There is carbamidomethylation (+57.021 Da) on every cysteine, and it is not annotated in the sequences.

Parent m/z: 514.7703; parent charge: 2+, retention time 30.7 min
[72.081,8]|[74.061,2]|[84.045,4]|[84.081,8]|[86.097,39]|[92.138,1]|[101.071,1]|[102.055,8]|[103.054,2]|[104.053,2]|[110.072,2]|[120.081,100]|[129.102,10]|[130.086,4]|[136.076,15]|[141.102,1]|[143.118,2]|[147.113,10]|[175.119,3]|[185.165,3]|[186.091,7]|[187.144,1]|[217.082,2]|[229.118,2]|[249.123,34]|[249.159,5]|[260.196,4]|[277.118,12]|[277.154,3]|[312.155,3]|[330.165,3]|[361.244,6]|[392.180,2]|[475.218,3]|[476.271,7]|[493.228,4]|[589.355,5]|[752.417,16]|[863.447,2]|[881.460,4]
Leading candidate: FEYIDTLK
Confidence: confident
Alternative assignments: none found
Modifications: none
Calculated monoisotopic mass: 1027.5226 Da
Precursor mass error: +3.3 ppm
Intensity explained: 90%
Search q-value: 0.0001
Protein: DUF2225 domain-containing protein (RIL182_02824, C7GGI5)
Location: 83-90
Taxon: Roseburia intestinalis
Observed mass: 1027.526 Da
Residues the ladder does not order: none
Assignments:
74.06 → immonium T
84.05 → immonium E-H2O
84.08 → immonium K-NH3
86.10 → immonium L/I
102.06 → immonium E
120.08 → immonium F
129.10 → y1-H2O
130.09 → y1-NH3
136.08 → immonium Y
147.11 → y1
217.08 → internal DT
229.12 → internal ID
249.12 → a2
249.16 → internal YI-CO
260.20 → y2
277.12 → b2
277.15 → internal YI
312.16 → internal IDT-H2O
330.17 → internal IDT
361.24 → y3
392.18 → internal YID
476.27 → y4
493.23 → internal YIDT
589.36 → y5
752.42 → y6
863.45 → y7-H2O
881.46 → y7

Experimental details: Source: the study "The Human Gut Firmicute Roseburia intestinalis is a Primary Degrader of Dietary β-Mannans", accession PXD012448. Taxonomy: Roseburia intestinalis L1-82. Sample details: strain: L1-82; genome: PRJNA30005; medium: YCFA with 0.5% glucose; time: mid-exponential phase. Digested with trypsin. The instrument was Q Exactive, and the fragmentation method was HCD.